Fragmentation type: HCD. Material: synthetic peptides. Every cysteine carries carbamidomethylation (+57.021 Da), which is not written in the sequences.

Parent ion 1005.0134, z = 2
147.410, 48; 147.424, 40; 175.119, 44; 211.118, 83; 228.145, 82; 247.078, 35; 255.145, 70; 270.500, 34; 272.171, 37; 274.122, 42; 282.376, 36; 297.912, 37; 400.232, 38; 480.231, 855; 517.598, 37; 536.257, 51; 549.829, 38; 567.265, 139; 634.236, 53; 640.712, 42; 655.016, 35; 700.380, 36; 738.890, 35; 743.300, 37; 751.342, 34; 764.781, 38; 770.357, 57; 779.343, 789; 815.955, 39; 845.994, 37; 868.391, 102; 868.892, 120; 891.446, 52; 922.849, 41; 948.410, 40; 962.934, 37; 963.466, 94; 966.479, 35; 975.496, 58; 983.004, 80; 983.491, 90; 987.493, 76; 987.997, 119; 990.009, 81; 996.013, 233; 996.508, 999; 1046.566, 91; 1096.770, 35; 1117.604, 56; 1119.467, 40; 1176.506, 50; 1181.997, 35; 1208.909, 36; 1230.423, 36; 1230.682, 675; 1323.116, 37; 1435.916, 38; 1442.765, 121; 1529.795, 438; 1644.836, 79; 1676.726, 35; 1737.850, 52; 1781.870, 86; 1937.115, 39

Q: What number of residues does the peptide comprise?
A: 18 residues long.

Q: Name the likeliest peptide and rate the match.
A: ARHDSPDLAPNVTYSLPR (99%)

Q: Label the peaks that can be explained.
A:
175.119,y(1)
211.118,b(2)-NH3
228.145,b(2)
255.145,y(2)-NH3
272.171,y(2)
480.231,b(4)
567.265,b(5)
779.343,b(7)
891.446,y(16)++
963.466,b(9)
996.013,parent-H2O++
996.508,parent-NH3++
1046.566,y(9)
1117.604,y(10)
1230.682,y(11)
1442.765,y(13)
1529.795,y(14)
1644.836,y(15)
1737.850,b(16)
1781.870,y(16)

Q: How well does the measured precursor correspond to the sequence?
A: The error is -0.2 ppm relative to the theoretical m/z of 1005.0136.